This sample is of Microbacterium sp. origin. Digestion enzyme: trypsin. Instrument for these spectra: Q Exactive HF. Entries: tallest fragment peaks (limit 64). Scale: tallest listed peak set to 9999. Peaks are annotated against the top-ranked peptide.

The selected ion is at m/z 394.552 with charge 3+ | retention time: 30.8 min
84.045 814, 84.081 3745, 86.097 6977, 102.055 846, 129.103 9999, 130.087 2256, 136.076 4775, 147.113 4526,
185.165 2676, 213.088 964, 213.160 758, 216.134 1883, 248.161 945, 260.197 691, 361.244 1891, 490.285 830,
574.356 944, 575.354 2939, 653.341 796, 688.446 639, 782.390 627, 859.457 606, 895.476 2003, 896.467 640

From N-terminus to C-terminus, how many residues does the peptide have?
10 residues.

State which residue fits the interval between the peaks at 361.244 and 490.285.
With a residue mass of 129.043, glutamate (E) matches the gap of 129.041.

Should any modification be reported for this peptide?
None.

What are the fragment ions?
84.045 -> imm E-H2O; 84.081 -> imm K-NH3; 86.097 -> imm L/I; 102.055 -> imm E; 129.103 -> y1-H2O; 130.087 -> y1-NH3; 136.076 -> imm Y; 147.113 -> y1; 216.134 -> int SK; 260.197 -> y2; 361.244 -> y3; 490.285 -> y4; 782.390 -> y6; 895.476 -> y7

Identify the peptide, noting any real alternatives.
ASKLEYETIK [0.99]

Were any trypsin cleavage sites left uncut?
1 (after K3).